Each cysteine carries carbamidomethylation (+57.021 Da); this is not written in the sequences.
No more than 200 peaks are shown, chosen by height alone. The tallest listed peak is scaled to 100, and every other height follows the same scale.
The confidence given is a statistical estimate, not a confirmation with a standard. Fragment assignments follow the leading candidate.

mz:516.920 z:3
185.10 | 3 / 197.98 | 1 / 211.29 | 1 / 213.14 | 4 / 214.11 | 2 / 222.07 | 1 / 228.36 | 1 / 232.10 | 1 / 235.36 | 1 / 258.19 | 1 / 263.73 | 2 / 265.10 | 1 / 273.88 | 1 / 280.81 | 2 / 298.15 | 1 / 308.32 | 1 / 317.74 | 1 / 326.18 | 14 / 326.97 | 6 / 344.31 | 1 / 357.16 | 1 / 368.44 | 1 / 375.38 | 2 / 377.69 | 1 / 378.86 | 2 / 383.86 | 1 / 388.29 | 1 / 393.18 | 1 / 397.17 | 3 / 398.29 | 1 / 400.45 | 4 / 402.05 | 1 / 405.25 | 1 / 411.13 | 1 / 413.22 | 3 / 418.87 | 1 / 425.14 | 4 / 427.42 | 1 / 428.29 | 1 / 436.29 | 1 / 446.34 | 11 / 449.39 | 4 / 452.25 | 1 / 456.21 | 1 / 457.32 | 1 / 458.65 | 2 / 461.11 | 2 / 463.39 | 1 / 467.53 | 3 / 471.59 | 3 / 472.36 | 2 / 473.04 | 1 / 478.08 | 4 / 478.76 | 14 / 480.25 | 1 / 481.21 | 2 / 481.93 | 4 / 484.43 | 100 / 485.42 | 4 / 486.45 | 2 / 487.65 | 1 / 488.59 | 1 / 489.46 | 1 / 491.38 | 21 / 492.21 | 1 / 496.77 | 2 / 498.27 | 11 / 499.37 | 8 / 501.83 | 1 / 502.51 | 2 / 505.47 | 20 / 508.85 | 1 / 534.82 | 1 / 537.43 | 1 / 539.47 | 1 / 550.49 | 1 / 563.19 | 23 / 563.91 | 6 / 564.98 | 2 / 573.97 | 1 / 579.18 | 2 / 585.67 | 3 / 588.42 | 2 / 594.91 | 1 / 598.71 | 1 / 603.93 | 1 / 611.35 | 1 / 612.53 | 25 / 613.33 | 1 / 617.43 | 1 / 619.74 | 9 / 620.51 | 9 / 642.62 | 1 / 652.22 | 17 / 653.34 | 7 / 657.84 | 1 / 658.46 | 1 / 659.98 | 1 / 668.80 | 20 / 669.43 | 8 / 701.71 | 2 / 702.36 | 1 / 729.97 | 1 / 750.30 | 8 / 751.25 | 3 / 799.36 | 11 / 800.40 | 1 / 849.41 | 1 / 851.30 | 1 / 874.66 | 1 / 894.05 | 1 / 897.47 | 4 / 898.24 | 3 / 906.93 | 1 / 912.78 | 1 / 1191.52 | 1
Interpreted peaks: 413.22 (y3 +HEK) | 263.73 (y4++ +L) | 750.30 (y6 +GS[Phospho]) | 897.47 (y7 +F) | 449.39 (y7++) | 505.47 (y8++ +L) | 612.53 (y10++ +VN) | 668.80 (y11++ +L) | 478.76 (y12+++ +P) | 213.14 (b2 +DP) | 326.18 (b3 +L) | 425.14 (b4 +V) | 652.22 (b6 +NL) | 619.74 (y11-H3PO4++) | 185.10 (a2) | 563.19 (y9++ or y10-H3PO4++) | 799.36 (b7 or y7-H3PO4) | 484.43 (precursor-H3PO4+++) | 653.34 (b6 iso1) | 751.25 (y6 iso1)
Possible peptides:
1. DPLVNLFGS[Phospho]LHEK (prob. 99%)
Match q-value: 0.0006
Protein match: Monosaccharide-sensing protein 1 (MSSP1, Q96290)
Location: 297-309
Organism: Arabidopsis thaliana
Precursor neutral mass: 1547.738 Da

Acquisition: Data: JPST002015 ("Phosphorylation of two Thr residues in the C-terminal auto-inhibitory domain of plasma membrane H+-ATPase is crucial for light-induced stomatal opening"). The origin of the sample is Arabidopsis thaliana. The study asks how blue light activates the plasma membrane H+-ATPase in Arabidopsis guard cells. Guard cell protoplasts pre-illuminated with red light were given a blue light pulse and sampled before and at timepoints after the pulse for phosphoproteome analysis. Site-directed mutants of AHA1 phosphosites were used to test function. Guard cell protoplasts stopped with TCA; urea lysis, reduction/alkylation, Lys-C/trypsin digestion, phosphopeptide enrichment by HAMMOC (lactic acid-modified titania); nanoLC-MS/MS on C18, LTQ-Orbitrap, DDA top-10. Sample conditions: material: guard cell protoplasts; extract: phosphopeptides (HAMMOC enrichment). Protease used: trypsin. Source instrument: LTQ Orbitrap. The fragment scans are low resolution (about ±0.5 m/z).